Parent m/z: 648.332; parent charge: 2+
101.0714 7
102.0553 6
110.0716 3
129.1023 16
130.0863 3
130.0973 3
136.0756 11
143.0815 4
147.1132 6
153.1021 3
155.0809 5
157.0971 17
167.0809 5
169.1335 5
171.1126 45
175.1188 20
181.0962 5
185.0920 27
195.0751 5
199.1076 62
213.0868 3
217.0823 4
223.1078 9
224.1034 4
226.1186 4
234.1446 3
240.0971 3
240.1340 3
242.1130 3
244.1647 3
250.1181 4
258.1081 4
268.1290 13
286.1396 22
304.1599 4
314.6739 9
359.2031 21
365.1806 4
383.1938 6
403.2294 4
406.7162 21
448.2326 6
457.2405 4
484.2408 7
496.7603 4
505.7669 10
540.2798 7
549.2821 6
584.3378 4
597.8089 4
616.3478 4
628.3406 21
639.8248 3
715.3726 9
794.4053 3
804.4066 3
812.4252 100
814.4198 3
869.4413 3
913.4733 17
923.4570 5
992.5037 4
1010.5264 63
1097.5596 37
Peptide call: TPSPTPSPQVER
Reliability: confident
Could also be: none
Mods: none
Chemical formula: C55H90N16O20
Monoisotopic mass: 1294.6517 Da
Bonds covered: 10 of 11
Measured neutral mass: 1294.649 Da
Cleavage: one end was not made by the enzyme
Matched peaks: 101.0714 = imm(Q), 102.0553 = imm(E), 157.0971 = PS-CO internal, 167.0809 = PS-H2O internal, 171.1126 = a2, 175.1188 = y1, 181.0962 = b2-H2O, 185.0920 = PS internal, 199.1076 = b2, 226.1186 = PQ internal, 268.1290 = b3-H2O, 286.1396 = b3, 304.1599 = y2, 365.1806 = b4-H2O, 383.1938 = b4, 403.2294 = y3, 406.7162 = y7²⁺, 448.2326 = y8-H2O²⁺, 457.2405 = y8²⁺, 484.2408 = b5, 496.7603 = y9-H2O²⁺, 505.7669 = y9²⁺, 540.2798 = y10-H2O²⁺, 549.2821 = y10²⁺, 597.8089 = y11²⁺, 628.3406 = y5, 639.8248 = parent-NH3²⁺, 715.3726 = y6, 812.4252 = y7, 913.4733 = y8, 992.5037 = b10, 1010.5264 = y9, 1097.5596 = y10

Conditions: Species: Drosophila melanogaster. Proteins were subjected to digestion with trypsin. The fragmentation method was HCD, and the measurements were made on Q Exactive.